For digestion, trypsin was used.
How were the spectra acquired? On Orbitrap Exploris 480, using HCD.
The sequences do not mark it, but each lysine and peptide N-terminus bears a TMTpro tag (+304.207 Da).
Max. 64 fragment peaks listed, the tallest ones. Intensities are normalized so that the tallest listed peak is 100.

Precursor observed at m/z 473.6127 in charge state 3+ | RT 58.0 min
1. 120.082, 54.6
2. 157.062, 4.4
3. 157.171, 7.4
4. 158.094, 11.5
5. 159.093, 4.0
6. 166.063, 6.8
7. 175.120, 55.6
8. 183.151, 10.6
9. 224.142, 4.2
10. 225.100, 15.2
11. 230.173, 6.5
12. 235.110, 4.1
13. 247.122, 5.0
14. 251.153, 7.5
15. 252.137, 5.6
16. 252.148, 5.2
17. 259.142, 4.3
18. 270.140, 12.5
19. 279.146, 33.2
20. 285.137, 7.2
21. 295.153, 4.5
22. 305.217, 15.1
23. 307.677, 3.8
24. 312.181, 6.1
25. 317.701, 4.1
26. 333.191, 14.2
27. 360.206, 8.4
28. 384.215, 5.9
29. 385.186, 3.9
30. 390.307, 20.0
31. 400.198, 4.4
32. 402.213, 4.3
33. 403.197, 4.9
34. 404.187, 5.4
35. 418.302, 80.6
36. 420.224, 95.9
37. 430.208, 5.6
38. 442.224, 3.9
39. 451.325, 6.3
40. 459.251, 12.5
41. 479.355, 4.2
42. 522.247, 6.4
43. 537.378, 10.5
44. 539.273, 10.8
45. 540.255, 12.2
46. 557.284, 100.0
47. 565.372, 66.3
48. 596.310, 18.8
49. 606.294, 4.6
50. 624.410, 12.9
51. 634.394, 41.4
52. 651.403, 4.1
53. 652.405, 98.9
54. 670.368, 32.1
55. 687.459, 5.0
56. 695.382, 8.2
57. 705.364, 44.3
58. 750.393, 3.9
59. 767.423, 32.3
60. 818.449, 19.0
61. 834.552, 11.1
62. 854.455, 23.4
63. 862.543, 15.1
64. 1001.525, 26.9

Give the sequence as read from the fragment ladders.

Converting the precursor at m/z 473.6127 (3+) to neutral mass gives 1417.816 Da.

Beginning at water plus a proton (19.018), read the y ions from the C-terminus:
y1 175.120: +156.102 = R
y3 333.191: +158.071 = a gap that could be A + S, or G + T
y4 420.224: +87.033 = S
y5 557.284: +137.060 = H
y6 670.368: +113.084 = L/I
y7 767.423: +97.055 = P
y8 854.455: +87.032 = S
y9 1001.525: +147.070 = F
Between the last y ion and the whole peptide (MH+): 417.30 = L/I with the terminal +304.21

Here is the b series, read from the N-terminus and starting from a proton (1.007):
b1 418.302: +417.295 = L/I with the terminal +304.21
b2 565.372: +147.070 = F
b3 652.405: +87.033 = S
b5 862.543: +210.138 = a gap that could be L/I + P

Result: LFSPLHS[158.071]R, incomplete where a mass is shown. Any L could be I.

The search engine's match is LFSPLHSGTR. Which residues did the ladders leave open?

158.071 = GT (calculated 158.069)
Total: 1417.800 Da calculated, 1417.816 Da from the precursor.

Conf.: confident
Fragment annotation: 175.120 -> y1, 333.191 -> y3, 420.224 -> y4, 557.284 -> y5, 279.146 -> y5++, 670.368 -> y6, 767.423 -> y7, 384.215 -> y7++, 854.455 -> y8, 1001.525 -> y9, 418.302 -> b1, 565.372 -> b2, 652.405 -> b3, 862.543 -> b5, 158.094 -> y1-NH3, 259.142 -> y2-NH3, 402.213 -> y4-H2O, 403.197 -> y4-NH3, 539.273 -> y5-H2O, 540.255 -> y5-NH3, 270.140 -> y5-H2O++, 750.393 -> y7-NH3, 634.394 -> b3-H2O, 390.307 -> a1, 537.378 -> a2, 624.410 -> a3, 834.552 -> a5, 225.100 -> int. HS, 235.110 -> int. FS, 251.153 -> int. LH, 120.082 -> imm. F, 305.217 -> intact tag